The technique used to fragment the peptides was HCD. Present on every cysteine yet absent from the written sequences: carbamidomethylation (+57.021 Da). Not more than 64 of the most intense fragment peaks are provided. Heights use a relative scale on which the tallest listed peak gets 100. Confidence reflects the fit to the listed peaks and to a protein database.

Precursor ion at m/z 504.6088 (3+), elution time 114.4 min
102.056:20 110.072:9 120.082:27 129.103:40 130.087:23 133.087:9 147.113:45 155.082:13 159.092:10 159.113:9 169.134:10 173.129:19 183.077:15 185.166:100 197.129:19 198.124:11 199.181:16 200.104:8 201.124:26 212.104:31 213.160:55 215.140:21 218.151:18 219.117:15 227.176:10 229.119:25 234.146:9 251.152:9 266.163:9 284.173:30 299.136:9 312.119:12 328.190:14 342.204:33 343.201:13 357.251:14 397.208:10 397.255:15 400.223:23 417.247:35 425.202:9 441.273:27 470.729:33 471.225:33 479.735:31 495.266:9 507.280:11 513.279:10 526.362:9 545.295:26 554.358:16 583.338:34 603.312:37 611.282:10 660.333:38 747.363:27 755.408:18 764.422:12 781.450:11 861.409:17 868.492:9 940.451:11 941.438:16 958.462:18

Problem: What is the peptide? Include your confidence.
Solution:
- VLLDLPNSGGEAQAK: very strong

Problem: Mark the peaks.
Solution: 185.166: a2+, 213.160: b2+, 147.113: y1+, 129.103: y1-H2O+, 660.333: y7+, 603.312: y6+, 417.247: y4+, 471.225: y10-NH3++, 342.204: int. LLD, 470.729: y10-H2O++, 212.104: int. PN, 479.735: y10++, 441.273: b4+, 747.363: y8+, 201.124: y2-NH3+, 229.119: int. LD, 400.223: y4-NH3+, 130.087: y1-NH3+, 102.056: imm. E, 218.151: y2+, 958.462: y10+, 861.409: y9+, 554.358: b5+, 199.181: int. LL-CO, 941.438: y10-NH3+, 940.451: y10-H2O+, 227.176: int. LL, 526.362: a5+, 299.136: int. PNS, 200.104: int. AQ

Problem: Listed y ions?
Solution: y1, y2, y4, y6, y7, y8, y9 and y10.